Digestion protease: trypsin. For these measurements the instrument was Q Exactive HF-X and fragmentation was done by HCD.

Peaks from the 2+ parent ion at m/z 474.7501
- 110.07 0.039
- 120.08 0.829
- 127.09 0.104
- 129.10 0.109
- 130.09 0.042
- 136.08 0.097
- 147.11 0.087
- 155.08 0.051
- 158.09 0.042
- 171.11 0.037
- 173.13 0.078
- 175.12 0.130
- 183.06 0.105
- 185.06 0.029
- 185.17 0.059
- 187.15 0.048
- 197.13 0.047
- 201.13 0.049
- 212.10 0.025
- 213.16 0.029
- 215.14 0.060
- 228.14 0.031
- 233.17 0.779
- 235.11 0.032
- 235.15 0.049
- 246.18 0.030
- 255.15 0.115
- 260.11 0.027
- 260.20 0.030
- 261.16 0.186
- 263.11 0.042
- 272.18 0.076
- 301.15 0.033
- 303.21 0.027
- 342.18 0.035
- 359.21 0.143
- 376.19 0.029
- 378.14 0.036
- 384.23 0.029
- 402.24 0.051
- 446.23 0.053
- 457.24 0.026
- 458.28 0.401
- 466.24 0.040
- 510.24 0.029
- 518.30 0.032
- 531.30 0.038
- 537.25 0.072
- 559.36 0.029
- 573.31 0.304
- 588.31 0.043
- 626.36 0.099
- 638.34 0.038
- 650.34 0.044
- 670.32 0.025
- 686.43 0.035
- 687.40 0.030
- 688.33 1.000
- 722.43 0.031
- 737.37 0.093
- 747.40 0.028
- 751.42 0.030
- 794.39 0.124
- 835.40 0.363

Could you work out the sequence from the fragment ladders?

The precursor ion at m/z 474.7501 carries charge 2+, so its neutral mass is 947.486 Da.

Reading from the C-terminal end, the y series starts at water plus a proton (19.018):
y1 175.12: +156.10 = R
y2 272.18: +97.06 = P
y3 359.21: +87.03 = S
y4 458.28: +99.07 = V
y5 573.31: +115.03 = D
y6 688.33: +115.02 = D
y7 835.40: +147.07 = F
Beyond the last y ion, up to the whole peptide (MH+): 113.09 = L/I

In the b series, reading runs from the N-terminus and begins at a proton (1.007):
b2 261.16: +260.15 = a mass that would fit F + L/I
b3 376.19: +115.03 = D

The match is LFDDVSPR (calculated mass 947.471 Da). The ladders do not distinguish L from I.

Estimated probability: 99%
Labelled peaks: y1 +R (175.12), y2 +P (272.18), y3 +S (359.21), y4 +V (458.28), y5 +D (573.31), y6 +D (688.33), y7 +F (835.40), b2 +LF (261.16), b3 +D (376.19), y1-NH3 (158.09), y2-NH3 (255.15), y3-NH3 (342.18), y6-H2O (670.32), a2 (233.17), internal FD-CO (235.11), internal FD (263.11), internal FDD (378.14), immonium F (120.08)